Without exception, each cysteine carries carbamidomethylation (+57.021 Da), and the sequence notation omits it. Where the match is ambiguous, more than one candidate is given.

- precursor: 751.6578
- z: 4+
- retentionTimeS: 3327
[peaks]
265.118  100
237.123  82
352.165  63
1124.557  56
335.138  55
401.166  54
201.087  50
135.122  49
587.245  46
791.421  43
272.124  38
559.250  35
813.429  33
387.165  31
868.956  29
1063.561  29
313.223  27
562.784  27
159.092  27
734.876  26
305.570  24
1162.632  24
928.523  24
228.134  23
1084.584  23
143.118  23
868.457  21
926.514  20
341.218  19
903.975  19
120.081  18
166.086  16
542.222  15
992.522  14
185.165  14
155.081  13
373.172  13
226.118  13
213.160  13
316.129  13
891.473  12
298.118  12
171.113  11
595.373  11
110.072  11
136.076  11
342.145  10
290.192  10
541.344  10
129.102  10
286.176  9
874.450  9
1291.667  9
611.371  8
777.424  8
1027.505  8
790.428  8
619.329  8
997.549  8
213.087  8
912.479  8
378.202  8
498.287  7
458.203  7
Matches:
#1 K(+6.02)VADALANAAGHLDDLPGALSALSDLHAHK(+6.02) - strong
Mass error: +1.5 ppm
Share of listed intensity explained: 23%
Cleavages seen: 11 of 29
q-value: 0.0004
Neutral mass: 3002.602 Da
Annotated peaks: y2+ (290.192), y4+ (498.287), y5+ (611.371), y7+ (813.429), y8+ (926.514), y9+ (997.549), y10+ (1084.584), b15++ (734.876), b16++ (791.421), b18++ (868.457), b19++ (903.975), y1-H2O+ (135.122), y17-H2O++ (874.450), y21-H2O++ (1063.561), immonium H (110.072), b18++ isotope (868.956)

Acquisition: The sample material stems from Mus musculus. Experimental condition: treatment: pulsed SILAC heavy lysine diet. The protease here was trypsin. The technique used to fragment the peptides was HCD.